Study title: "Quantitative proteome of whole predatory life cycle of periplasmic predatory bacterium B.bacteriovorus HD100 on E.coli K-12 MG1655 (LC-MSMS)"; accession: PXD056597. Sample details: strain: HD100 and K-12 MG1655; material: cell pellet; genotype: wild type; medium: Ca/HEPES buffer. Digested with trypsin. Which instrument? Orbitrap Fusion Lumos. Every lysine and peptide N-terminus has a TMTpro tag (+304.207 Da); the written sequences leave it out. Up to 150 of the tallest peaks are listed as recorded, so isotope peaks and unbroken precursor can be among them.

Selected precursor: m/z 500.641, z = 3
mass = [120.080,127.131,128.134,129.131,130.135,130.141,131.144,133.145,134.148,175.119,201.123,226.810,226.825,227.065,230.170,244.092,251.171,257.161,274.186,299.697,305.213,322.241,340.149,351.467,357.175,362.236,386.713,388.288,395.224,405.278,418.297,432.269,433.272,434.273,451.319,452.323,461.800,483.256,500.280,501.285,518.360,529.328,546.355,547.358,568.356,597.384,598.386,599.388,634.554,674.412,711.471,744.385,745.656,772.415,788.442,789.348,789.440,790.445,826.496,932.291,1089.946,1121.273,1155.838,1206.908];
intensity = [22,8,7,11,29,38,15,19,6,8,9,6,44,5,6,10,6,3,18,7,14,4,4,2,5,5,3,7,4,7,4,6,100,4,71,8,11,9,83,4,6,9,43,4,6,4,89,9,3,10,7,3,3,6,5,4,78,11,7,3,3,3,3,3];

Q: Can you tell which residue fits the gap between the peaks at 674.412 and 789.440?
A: Spacing 115.028 -> aspartate (D), residue mass 115.027.

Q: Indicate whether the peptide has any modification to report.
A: No, none.

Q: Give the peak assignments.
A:
451.319 → y(1)
598.386 → y(2)
299.697 → y(2)++
711.471 → y(3)
826.496 → y(4)
433.272 → b(1)
546.355 → b(2)
674.412 → b(3)
789.440 → b(4)
529.328 → b(2)-NH3
772.415 → b(4)-NH3
405.278 → a(1)
518.360 → a(2)
244.092 → int(QD)
357.175 → int(LQD)
120.080 → imm(F)
305.213 → whole tag
127.131 → reporter
128.134 → reporter
129.131 → reporter
130.135 → reporter
130.141 → reporter
131.144 → reporter
133.145 → reporter
134.148 → reporter
434.273 → b(1) isotope
452.323 → y(1) isotope
547.358 → b(2) isotope
599.388 → y(2) isotope
790.445 → b(4) isotope

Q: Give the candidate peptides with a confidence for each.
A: QLQDIFK (very high, 98%)

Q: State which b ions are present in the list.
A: b1, b2, b3 and b4.

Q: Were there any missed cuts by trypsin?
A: None were missed.